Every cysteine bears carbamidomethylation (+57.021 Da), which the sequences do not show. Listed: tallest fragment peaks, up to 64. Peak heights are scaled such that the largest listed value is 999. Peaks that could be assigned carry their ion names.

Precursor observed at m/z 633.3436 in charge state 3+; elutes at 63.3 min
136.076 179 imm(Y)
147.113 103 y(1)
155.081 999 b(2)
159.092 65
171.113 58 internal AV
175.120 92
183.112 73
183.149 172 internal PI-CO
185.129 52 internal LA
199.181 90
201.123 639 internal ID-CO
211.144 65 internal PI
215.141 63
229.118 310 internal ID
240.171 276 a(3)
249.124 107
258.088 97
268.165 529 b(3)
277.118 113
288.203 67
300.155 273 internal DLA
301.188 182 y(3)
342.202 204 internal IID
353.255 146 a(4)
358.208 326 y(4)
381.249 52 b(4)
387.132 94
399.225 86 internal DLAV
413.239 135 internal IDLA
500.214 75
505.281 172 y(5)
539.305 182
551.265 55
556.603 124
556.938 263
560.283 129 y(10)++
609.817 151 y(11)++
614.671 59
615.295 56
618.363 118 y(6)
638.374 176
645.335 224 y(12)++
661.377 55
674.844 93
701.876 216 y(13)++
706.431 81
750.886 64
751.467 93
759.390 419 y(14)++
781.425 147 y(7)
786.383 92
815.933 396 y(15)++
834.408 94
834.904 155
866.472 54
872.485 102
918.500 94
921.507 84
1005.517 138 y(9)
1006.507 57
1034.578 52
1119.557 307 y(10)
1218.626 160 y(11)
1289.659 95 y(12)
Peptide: GPIIDLAVNSHYLFGPGK, almost certain
PTMs: none | Chemical formula: C89H136N22O24 | Explained intensity: 71% | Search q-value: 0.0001 | Organism: Psylliodes chrysocephalus | Observed mass: 1897.009 Da

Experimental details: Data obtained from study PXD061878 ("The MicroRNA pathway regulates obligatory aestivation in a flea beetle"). The specimen is from Psylliodes chrysocephalus. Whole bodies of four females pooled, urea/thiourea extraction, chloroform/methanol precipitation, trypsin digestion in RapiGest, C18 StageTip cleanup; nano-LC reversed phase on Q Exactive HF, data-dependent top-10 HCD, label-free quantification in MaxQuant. Proteins were proteolysed with trypsin. Acquired with HCD fragmentation.